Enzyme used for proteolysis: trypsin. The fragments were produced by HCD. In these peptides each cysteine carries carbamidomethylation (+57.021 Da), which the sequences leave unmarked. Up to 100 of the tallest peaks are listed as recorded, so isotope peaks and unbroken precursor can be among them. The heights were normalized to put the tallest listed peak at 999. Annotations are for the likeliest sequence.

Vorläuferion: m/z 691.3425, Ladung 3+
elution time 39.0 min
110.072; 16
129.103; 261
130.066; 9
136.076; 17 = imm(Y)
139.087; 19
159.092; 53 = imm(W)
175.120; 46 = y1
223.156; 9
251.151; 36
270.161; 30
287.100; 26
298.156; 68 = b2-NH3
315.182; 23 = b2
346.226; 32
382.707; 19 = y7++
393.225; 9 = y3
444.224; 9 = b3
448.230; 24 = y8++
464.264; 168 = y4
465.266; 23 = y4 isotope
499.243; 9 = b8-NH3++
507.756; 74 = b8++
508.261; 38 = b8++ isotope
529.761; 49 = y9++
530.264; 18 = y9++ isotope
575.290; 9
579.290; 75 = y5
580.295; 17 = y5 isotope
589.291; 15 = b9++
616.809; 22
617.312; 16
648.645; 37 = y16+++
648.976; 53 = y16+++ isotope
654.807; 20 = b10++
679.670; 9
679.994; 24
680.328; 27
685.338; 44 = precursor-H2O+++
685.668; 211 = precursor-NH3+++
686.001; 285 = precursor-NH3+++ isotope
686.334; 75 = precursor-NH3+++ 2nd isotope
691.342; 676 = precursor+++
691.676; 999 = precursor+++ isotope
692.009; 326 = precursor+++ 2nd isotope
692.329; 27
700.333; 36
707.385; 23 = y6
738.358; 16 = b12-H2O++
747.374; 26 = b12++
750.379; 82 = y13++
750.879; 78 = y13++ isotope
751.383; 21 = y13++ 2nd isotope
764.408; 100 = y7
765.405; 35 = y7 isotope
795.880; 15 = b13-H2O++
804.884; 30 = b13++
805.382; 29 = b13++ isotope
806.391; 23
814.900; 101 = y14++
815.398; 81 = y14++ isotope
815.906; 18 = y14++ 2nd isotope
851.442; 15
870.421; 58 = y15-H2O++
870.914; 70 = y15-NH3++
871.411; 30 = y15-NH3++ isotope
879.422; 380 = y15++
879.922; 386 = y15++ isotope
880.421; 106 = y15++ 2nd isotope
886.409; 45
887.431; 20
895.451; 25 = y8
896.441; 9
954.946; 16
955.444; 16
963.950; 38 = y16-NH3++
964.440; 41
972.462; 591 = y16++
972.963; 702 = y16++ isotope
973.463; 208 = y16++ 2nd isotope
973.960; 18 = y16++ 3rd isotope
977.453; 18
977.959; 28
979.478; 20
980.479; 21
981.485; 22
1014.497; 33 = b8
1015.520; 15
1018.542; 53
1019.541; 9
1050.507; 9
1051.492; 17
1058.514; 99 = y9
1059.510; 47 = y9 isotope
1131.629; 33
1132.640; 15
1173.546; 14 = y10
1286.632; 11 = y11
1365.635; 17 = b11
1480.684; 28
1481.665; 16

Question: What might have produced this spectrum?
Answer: KWEEGRIDYMGKDAFAR (prob. 99%)